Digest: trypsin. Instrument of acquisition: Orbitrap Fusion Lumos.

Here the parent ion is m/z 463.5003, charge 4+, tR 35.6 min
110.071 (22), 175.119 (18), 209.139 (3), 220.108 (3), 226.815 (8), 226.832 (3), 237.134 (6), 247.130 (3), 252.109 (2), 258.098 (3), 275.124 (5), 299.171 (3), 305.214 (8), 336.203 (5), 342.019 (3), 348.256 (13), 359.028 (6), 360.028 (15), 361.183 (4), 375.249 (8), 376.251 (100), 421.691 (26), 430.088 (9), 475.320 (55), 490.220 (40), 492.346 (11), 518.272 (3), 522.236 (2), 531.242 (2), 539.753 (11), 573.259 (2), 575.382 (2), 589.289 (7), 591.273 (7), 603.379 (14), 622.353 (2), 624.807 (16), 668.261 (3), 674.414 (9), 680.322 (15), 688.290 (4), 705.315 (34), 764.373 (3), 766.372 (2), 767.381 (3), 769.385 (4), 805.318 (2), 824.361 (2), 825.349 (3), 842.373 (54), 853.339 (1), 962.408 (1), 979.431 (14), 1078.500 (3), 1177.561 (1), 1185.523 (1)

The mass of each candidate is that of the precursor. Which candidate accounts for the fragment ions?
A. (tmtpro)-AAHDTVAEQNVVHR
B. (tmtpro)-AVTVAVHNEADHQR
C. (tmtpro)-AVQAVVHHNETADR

C, i.e. (tmtpro)-AVQAVVHHNETADR. How many b and y ions match? 2 for A, 3 for B and 17 for C.

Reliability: 0.99
Fragment matches: 376.251 -> b1 | 475.320 -> b2 | 842.373 -> y7 | 490.220 -> y8++ | 705.315 -> y6 | 421.691 -> y7++ | 110.071 -> imm. H | 175.119 -> y1 | 624.807 -> y11++ | 680.322 -> y12-NH3++ | 979.431 -> y8 | 603.379 -> b3 | 348.256 -> a1 | 539.753 -> y9++ | 674.414 -> b4 | 305.214 -> intact tag | 591.273 -> y5 | 589.289 -> y10++ | 237.134 -> int VH | 275.124 -> int HH | 336.203 -> int VVH | 688.290 -> y6-NH3 | 361.183 -> y3 | 825.349 -> y7-NH3 | 209.139 -> int VH-CO | 299.171 -> int VQA | 1078.500 -> y9 | 247.130 -> int HH-CO | 824.361 -> y7-H2O | 531.242 -> y9-NH3++ | 573.259 -> y5-H2O | 252.109 -> int HN | 575.382 -> a3 | 962.408 -> y8-NH3 | 1177.561 -> y10